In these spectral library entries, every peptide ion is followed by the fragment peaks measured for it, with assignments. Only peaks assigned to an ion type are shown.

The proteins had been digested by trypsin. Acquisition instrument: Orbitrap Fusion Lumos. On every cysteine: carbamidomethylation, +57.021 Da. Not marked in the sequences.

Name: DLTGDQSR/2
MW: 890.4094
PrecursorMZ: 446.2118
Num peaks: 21
131.081 17 int. TG-CO
158.092 24 y1-NH3
159.076 26 int. TG
175.119 70 y1
201.123 999 a2
229.118 127 b2
245.124 20 y2-NH3
262.151 47 y2
274.103 21 int. TGD
312.152 17 b3-H2O
372.198 21 y3-H2O
373.182 37 y3-NH3
390.209 293 y3
488.209 18 y4-NH3
505.235 125 y4
545.232 28 y5-NH3
562.257 492 y5
645.295 52 y6-H2O
646.281 35 y6-NH3
663.305 831 y6
758.378 16 y7-H2O
Confidence: near certain, 99%

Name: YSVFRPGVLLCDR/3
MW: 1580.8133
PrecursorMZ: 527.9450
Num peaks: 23
120.081 12 F immonium
136.076 380 Y immonium
175.119 60 y1
223.107 104 a2
233.092 15 b2-H2O
251.102 46 b2
403.245 19 int. VFR
433.150 15 y3-NH3
450.175 45 y3
490.278 19 int. SVFR
563.260 59 y4
676.343 37 y5
832.433 11 y7
878.489 19 a8
906.481 23 b8
929.486 141 y8
1019.568 12 b9
1068.566 14 y9-NH3
1085.587 33 y9
1232.654 311 y10
1331.723 594 y11
1400.745 54 y12-H2O
1418.754 999 y12
Confidence: near certain, 99%

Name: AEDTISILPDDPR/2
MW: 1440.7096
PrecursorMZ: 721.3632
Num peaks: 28
173.092 57 a2
175.119 40 y1
189.086 14 int. DT-CO
199.071 12 int. DT-H2O
201.087 90 b2
201.121 16 int. IS
217.082 53 int. DT
245.077 13 int. ED
254.161 14 y2-H2O
255.145 26 y2-NH3
272.171 999 y2
316.113 58 b3
328.113 44 int. PDD
346.125 13 int. EDT
387.198 17 y3
399.147 112 b4-H2O
417.159 107 b4
441.199 13 int. LPDD
502.248 24 a5
512.230 28 b5-H2O
530.245 13 b5
599.275 209 y5
617.275 12 b6
712.360 151 y6
825.446 81 y7
912.477 291 y8
1025.561 48 y9
1241.629 17 y11
Confidence: near certain, 99%